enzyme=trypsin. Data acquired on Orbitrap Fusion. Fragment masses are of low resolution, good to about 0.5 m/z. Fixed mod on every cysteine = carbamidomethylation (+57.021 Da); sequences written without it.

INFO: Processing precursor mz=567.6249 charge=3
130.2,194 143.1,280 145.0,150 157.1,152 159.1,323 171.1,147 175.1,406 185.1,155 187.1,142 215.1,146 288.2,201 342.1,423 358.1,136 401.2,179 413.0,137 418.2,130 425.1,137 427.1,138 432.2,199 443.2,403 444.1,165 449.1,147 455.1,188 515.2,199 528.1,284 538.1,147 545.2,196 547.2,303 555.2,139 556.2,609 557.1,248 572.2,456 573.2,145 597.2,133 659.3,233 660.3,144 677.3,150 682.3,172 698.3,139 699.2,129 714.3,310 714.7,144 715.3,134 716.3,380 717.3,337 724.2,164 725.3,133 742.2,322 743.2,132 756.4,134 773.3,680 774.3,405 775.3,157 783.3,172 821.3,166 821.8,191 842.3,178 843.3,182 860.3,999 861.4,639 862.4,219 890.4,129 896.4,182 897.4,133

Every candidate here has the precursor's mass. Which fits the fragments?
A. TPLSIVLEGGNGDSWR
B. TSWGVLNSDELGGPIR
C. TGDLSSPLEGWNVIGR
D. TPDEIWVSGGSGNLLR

The answer is TPDEIWVSGGSGNLLR, option D. Matches (b and y ions) = 3 for A, 4 for B, 5 for C and 13 for D.

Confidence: secure
Peak labels:
159.1 imm W
171.1 a2
175.1 y1
288.2 y2
401.2 y3
425.1 b4-H2O
443.2 b4
444.1 b4 isotope
515.2 y4
538.1 b5-H2O
555.2 y5-NH3
556.2 b5
557.1 b5 isotope
572.2 y5
659.3 y6
698.3 y7-H2O or b14-H2O++
716.3 y7
724.2 b6-H2O
742.2 b6
743.2 b6 isotope
773.3 y8
774.3 y8 isotope
860.3 y9
861.4 y9 isotope